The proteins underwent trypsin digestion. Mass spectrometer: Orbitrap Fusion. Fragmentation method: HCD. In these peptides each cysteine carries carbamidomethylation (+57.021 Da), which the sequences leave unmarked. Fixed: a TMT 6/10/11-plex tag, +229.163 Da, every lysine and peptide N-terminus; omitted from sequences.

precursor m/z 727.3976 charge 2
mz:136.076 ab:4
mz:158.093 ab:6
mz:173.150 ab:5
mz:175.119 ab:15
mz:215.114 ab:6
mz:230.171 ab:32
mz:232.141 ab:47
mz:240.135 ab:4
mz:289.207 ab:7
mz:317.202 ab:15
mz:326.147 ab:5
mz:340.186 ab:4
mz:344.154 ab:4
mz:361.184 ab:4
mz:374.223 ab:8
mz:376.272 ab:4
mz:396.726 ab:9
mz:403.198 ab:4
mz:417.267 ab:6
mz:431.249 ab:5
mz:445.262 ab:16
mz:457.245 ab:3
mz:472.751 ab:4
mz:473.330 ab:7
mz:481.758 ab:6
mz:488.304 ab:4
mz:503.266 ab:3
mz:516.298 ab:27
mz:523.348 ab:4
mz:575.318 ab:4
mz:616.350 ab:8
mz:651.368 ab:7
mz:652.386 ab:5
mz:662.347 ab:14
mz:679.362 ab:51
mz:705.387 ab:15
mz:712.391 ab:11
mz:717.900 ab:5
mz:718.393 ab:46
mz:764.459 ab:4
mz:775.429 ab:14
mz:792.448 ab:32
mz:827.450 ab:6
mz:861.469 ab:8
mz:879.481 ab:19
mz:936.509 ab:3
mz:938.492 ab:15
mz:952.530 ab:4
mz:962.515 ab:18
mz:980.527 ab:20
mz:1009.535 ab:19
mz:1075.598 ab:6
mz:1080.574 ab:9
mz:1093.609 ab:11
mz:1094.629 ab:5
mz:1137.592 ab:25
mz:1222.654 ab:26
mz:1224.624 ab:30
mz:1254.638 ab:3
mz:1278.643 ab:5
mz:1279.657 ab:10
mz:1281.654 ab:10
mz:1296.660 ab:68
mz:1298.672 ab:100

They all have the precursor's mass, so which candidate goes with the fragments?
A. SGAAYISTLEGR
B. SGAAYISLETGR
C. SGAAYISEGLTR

A. Matched b and y ion counts: 20 for A, 18 for B and 16 for C.

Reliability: near certain
Peak labels: 136.076 imm(Y), 158.093 y1-NH3, 175.119 y1, 215.114 y2-NH3, 230.171 tag ion, 232.141 y2, 289.207 a1, 317.202 b1, 344.154 y3-NH3, 361.184 y3, 374.223 b2, 417.267 a3, 445.262 b3, 457.245 y4-NH3, 488.304 a4, 516.298 b4, 575.318 y5, 651.368 a5, 662.347 y6, 679.362 b5, 718.393 p-H2O 2+, 775.429 y7, 792.448 b6, 861.469 b7-H2O, 879.481 b7, 938.492 y8, 952.530 a8, 962.515 b8-H2O, 980.527 b8, 1009.535 y9, 1075.598 b9-H2O, 1080.574 y10, 1093.609 b9, 1137.592 y11, 1222.654 b10
Probably mixed in: DGTLPNPDSTDNAEFK/3 at m/z 727.04, with 503.266 b3, 523.348 y2, 616.350 b4, 652.386 y3, 827.450 b6